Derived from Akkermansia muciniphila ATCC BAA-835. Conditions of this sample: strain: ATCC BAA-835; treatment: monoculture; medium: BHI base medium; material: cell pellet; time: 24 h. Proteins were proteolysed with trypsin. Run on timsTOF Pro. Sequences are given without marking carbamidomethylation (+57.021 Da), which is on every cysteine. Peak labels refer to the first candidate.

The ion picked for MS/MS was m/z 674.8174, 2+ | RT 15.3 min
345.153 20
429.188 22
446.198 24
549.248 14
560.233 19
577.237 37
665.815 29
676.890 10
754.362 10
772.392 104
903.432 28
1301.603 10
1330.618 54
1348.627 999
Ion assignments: 345.153 b3-H2O+ | 446.198 b4+ | 549.248 a5+ | 577.237 b5+ | 665.815 prec-H2O++ | 772.392 y7+ | 903.432 y8+ | 1348.627 prec+
Best hit: QSFT[Dehydrated]MPSNELGR [very low] or QS[Dehydrated]FTMPSNELGR [very low]
These differ only in where the modification sits.
Observed mass: 1347.620 Da